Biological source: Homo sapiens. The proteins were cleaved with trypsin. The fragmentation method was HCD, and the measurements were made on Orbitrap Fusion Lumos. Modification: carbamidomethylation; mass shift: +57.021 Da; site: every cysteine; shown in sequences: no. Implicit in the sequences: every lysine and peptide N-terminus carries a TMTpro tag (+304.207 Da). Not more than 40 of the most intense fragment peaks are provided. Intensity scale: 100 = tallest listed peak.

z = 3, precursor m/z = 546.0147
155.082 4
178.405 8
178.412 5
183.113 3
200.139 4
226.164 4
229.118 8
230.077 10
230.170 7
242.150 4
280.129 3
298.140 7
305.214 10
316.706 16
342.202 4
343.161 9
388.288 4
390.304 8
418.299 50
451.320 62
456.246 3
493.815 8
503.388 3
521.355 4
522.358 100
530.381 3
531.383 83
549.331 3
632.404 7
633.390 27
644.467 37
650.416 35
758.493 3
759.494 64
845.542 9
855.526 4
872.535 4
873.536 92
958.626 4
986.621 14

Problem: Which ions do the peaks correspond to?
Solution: 451.320 = y1+, 226.164 = y1++, 522.358 = y2+, 650.416 = y3+, 418.299 = b1+, 531.383 = b2+, 644.467 = b3+, 759.494 = b4+, 873.536 = b5+, 986.621 = b6+, 632.404 = y3-H2O+, 633.390 = y3-NH3+, 855.526 = b5-H2O+, 390.304 = a1+, 503.388 = a2+, 845.542 = a5+, 958.626 = a6+, 229.118 = LD internal, 230.077 = DN internal, 242.150 = LQ internal, 342.202 = ILD internal, 343.161 = LDN internal, 456.246 = ILDN internal, 305.214 = whole tag

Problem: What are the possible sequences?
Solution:
* IILDNLQAK (prob. 99%)